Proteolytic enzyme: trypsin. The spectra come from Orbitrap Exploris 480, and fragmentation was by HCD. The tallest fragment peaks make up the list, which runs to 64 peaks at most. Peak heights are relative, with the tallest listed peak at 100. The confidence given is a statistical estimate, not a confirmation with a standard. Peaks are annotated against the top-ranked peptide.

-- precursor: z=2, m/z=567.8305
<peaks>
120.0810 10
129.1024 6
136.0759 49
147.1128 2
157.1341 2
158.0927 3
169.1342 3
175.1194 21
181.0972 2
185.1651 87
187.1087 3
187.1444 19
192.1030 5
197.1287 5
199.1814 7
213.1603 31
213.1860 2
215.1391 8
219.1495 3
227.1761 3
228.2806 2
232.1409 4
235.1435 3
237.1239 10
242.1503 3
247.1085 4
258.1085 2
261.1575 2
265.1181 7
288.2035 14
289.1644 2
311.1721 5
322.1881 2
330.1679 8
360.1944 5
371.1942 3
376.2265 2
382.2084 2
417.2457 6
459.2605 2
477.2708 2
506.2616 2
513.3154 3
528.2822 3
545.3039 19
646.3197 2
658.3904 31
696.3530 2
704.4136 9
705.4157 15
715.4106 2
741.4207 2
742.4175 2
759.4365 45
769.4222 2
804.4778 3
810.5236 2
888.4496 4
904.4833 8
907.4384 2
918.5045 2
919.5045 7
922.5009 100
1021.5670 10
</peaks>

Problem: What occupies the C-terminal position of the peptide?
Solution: Arginine, symbol R.

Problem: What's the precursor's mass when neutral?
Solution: 1133.646 Da, where the mass equals 2 times (m/z − 1.00728).

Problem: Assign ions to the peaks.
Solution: [(175.1194, "y1 +R"), (288.2035, "y2 +L"), (417.2457, "y3 +E"), (545.3039, "y4 +Q"), (658.3904, "y5 +L"), (759.4365, "y6 +T"), (922.5009, "y7 +Y"), (1021.5670, "y8 +V"), (213.1603, "b2 +LV"), (376.2265, "b3 +Y"), (477.2708, "b4 +T"), (158.0927, "y1-NH3"), (528.2822, "y4-NH3"), (741.4207, "y6-H2O"), (742.4175, "y6-NH3"), (904.4833, "y7-H2O"), (459.2605, "b4-H2O"), (185.1651, "a2"), (187.1444, "internal TL-CO"), (197.1287, "internal TL-H2O"), (215.1391, "internal TL"), (237.1239, "internal YT-CO"), (242.1503, "internal LQ"), (247.1085, "internal YT-H2O"), (258.1085, "internal QE"), (265.1181, "internal YT"), (371.1942, "internal LQE"), (506.2616, "internal YTLQ"), (136.0759, "immonium Y")]

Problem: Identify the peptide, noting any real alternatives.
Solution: LVYTLQELR
Confidence: 99%

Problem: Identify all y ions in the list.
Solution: y1, y2, y3, y4, y5, y6, y7 and y8.